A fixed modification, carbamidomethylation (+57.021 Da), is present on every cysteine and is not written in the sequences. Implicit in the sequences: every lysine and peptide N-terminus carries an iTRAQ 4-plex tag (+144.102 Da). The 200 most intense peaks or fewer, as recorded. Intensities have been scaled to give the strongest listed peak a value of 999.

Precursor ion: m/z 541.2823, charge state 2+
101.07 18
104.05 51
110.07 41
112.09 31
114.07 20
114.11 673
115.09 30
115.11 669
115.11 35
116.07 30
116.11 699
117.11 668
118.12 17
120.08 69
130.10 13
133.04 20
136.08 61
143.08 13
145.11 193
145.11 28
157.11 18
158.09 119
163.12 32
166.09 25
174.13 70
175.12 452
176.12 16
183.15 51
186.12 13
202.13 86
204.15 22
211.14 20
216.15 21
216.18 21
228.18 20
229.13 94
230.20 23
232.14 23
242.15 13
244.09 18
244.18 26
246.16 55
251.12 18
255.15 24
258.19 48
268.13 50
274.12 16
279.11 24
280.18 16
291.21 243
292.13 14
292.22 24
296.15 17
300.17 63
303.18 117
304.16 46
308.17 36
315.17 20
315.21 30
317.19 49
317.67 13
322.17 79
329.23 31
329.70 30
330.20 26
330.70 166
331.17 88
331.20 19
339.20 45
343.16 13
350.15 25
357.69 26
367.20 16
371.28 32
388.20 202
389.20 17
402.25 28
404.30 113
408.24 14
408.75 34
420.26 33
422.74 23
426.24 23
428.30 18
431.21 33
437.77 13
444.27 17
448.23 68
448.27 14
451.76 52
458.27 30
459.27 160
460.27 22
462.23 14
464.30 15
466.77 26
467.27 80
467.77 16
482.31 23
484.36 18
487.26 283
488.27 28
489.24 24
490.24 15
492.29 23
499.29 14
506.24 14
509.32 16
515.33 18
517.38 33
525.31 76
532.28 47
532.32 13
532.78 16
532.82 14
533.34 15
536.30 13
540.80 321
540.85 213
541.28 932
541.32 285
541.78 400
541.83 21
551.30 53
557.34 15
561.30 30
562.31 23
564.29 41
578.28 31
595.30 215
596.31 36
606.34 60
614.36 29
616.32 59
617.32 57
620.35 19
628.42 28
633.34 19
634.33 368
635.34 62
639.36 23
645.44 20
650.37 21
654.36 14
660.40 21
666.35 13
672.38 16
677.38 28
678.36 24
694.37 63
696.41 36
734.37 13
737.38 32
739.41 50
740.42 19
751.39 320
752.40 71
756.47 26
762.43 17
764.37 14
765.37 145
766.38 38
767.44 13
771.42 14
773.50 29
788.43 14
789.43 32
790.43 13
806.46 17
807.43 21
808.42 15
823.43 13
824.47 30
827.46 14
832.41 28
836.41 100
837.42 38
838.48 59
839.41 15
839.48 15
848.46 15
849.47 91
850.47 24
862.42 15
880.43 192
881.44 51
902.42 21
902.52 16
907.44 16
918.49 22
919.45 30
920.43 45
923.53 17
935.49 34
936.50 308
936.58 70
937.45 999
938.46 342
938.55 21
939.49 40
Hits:
* GEGVFMAAR 0.99
Formula: C44[13C]3H76N13[15N]O13S; Mass error: -0.7 ppm; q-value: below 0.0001; Protein: Dynein light chain Tctex-type protein 2B (Dynlt2b, Q9CQ66); Protein positions: 104-112; Neutral mass: 1080.550 Da; Residues whose order the peaks leave open: none
Peak annotations:
104.05  immonium M
112.09  immonium R-NH3
114.11  tag reporter
115.09  int AA-CO
115.11  tag reporter
115.11  tag reporter
116.11  tag reporter
117.11  tag reporter
118.12  tag reporter iso1
120.08  immonium F
143.08  int AA
145.11  tag ion
157.11  y1-H2O+
158.09  y1-NH3+
174.13  a1+
175.12  y1+
176.12  y1+ iso1
202.13  b1+
229.13  y2-NH3+
246.16  y2+
251.12  int FM-CO
274.12  int MAA
279.11  int FM
300.17  y3-NH3+
303.18  a2+
304.16  int GVF
317.19  y3+
331.17  b2+
350.15  int FMA
388.20  b3+
389.20  b3+ iso1
431.21  y4-NH3+
448.23  y4+
459.27  a4+
460.27  a4+ iso1
487.26  b4+
488.27  b4+ iso1
532.28  parent-H2O++
532.78  parent-H2O++ iso1
541.28  parent++
541.78  parent++ iso1
578.28  y5-NH3+
595.30  y5+
596.31  y5+ iso1
606.34  a5+
616.32  b5-H2O+
634.33  b5+
635.34  b5+ iso1
694.37  y6+
734.37  y7-NH3+
737.38  a6+
751.39  y7+
752.40  y7+ iso1
765.37  b6+
766.38  b6+ iso1
808.42  a7+
836.41  b7+
837.42  b7+ iso1
862.42  y8-H2O+
880.43  y8+
881.44  y8+ iso1
907.44  b8+

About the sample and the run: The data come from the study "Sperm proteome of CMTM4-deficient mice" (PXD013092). Sample organism: Mus musculus. Proteolysis: trypsin. The mass spectrometer used for acquisition was Q Exactive.